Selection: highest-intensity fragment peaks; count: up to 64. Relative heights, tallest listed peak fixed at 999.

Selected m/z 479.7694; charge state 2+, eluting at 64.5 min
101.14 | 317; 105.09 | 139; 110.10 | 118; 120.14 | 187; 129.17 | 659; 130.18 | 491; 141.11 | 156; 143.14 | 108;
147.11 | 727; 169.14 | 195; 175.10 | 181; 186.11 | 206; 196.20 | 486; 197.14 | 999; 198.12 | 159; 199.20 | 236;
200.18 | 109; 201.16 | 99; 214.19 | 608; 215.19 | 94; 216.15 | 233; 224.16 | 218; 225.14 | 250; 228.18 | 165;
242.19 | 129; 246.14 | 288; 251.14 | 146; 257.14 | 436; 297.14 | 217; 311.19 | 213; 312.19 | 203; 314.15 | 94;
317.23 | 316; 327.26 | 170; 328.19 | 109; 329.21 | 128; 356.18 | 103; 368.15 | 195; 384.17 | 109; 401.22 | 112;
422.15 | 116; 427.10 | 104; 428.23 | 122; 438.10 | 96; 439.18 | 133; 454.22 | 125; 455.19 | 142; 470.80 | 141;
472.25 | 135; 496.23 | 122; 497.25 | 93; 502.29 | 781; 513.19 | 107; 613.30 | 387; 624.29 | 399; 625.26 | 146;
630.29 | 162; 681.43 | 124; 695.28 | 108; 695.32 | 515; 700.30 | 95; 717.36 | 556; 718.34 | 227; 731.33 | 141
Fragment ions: 147.11 (y(1)) | 246.14 (y(2)) | 317.23 (y(3)) | 502.29 (y(5)) | 630.29 (y(6)) | 717.36 (y(7)) | 242.19 (b(2)) | 329.21 (b(3)) | 129.17 (y(1)-H2O) | 228.18 (y(2)-H2O) | 428.23 (y(4)-NH3) | 224.16 (b(2)-H2O) | 225.14 (b(2)-NH3) | 311.19 (b(3)-H2O) | 439.18 (b(4)-H2O) | 496.23 (b(5)-H2O) | 624.29 (b(6)-H2O) | 695.32 (b(7)-H2O) | 101.14 (a(1)) | 214.19 (a(2)) | 470.80 (precursor-H2O^2+) | 718.34 (y(7) iso1)
Peptide matches: {"QLSQGQAVK": "99%"}
Elemental formula: C40H71N13O14 | Mass error: -0.1 ppm | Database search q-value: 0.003 | Termini: one end was not made by the enzyme

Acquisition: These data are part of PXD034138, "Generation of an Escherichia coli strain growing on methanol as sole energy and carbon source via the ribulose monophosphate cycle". organism=Escherichia coli. Conditions of this sample: material: cells. Cleavage enzyme: trypsin. Measurements were performed with Orbitrap Fusion Lumos as the instrument. Fragment masses are of low resolution, good to about 0.5 m/z.